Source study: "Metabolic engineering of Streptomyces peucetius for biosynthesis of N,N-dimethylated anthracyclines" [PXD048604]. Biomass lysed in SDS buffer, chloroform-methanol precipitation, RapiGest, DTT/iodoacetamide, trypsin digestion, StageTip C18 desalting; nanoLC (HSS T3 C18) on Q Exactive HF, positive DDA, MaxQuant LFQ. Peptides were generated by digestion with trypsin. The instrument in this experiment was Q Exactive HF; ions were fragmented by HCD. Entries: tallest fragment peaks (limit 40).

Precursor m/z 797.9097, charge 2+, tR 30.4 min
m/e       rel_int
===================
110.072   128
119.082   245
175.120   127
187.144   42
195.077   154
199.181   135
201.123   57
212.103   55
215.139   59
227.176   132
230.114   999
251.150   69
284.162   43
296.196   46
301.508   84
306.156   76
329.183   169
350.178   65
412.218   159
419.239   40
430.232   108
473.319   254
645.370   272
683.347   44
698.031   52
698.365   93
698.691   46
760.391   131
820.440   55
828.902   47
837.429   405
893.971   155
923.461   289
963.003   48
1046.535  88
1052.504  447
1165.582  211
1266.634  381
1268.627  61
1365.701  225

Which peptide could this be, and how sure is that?
TQVTIEYDGDKAVR (confidence 0.99)

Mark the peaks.
ion	m/z
y1	175.120
int TI-CO	187.144
int VT	201.123
b2-H2O	212.103
int TI	215.139
b2	230.114
b3	329.183
b4-H2O	412.218
b4	430.232
y4	473.319
y6	645.370
y12 2+	683.347
y7	760.391
y8	923.461
y9	1052.504
y10	1165.582
y11	1266.634
y12	1365.701

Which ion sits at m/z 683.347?
The identity of the m/z 683.347 peak is y12 2+: the last 12 residues (VTIEYDGDKAVR), charge 2+.